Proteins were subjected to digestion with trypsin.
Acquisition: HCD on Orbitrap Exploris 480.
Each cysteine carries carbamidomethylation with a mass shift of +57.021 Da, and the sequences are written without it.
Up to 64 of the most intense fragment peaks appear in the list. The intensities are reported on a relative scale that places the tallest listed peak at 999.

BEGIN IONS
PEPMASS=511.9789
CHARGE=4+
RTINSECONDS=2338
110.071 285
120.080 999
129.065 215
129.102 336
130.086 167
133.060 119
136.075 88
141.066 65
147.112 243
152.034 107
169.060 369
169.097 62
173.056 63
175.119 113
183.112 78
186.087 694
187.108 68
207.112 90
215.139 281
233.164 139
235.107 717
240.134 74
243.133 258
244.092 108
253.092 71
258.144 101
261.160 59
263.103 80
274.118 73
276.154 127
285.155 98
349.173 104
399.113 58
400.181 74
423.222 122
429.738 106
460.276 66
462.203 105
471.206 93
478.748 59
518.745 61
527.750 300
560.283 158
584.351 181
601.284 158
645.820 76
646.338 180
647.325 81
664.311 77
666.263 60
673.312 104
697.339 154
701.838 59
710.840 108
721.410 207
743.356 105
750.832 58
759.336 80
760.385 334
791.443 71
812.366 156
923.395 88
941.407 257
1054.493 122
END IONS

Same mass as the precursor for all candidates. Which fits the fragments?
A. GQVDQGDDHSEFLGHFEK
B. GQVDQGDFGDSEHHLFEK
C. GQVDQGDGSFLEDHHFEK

Choose C, GQVDQGDGSFLEDHHFEK. Matched b and y ions stand at 9 for A, 8 for B and 17 for C.

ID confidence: 99%
Labelled peaks: immonium H 110.071, immonium F 120.080, y1-H2O 129.102, y1-NH3 130.086, y1 147.112, b2-NH3 169.060, internal GD 173.056, b2 186.087, internal SF-CO 207.112, internal LE-CO 215.139, internal FL-CO 233.164, internal SF 235.107, internal LE 243.133, internal DQ 244.092, internal DH 253.092, y2-H2O 258.144, internal FL 261.160, y2 276.154, b3 285.155, y5(2+) 349.173, b4 400.181, y3 423.222, y7-H2O(2+) 462.203, y7(2+) 471.206, y8-H2O(2+) 518.745, y8(2+) 527.750, y4 560.283, y9(2+) 601.284, y11-H2O(2+) 664.311, y11(2+) 673.312, y5 697.339, y13(2+) 759.336, y6 812.366, y7-H2O 923.395, y7 941.407, y8 1054.493